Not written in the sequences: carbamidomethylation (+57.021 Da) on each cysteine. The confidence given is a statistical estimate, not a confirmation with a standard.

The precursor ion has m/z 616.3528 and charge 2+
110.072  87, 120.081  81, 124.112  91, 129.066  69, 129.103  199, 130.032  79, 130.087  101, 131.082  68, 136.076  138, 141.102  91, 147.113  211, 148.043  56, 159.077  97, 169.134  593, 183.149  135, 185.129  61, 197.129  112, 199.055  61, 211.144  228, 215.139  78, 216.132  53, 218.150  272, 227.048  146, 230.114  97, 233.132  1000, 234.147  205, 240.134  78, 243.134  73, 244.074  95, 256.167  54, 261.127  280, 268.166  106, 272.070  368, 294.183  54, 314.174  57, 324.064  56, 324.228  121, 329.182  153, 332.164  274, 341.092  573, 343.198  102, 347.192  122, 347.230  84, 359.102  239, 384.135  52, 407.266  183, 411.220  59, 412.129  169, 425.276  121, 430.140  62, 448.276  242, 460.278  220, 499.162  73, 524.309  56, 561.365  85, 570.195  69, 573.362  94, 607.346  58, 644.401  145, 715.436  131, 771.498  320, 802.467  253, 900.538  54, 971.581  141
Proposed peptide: M(ox)IAEPLITLSK
Confidence: very high
Other contenders: nothing close
Modifications: oxidation on M1; Mass error: +1.4 ppm; Matched intensity: 39%; Cleavages seen: 8 of 10; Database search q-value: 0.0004; Source protein: Large ribosomal subunit protein bL17 (rplQ, A0A177NJZ2)
Fragment ions: {"147.113": "y1 +K", "234.147": "y2 +S", "347.230": "y3 +L", "448.276": "y4 +T", "561.365": "y5 +I", "771.498": "y7 +PL", "900.538": "y8 +E", "971.581": "y9 +A", "261.127": "b2 +M(ox)I", "332.164": "b3 +A", "129.103": "y1-H2O", "130.087": "y1-NH3", "216.132": "y2-H2O", "197.129": "b2-CH4SO", "268.166": "b3-CH4SO", "233.132": "a2", "607.346": "precursor-H2O^2", "314.174": "internal IAE", "324.228": "internal PLI", "425.276": "internal PLIT"}

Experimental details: Sample: Methylomonas sp. Sample details: strain: DH-1; material: cells; medium: nitrate mineral salts medium with 20% methane. Proteolysis: trypsin. Fragmentation by HCD; spectra measured on Q Exactive Plus.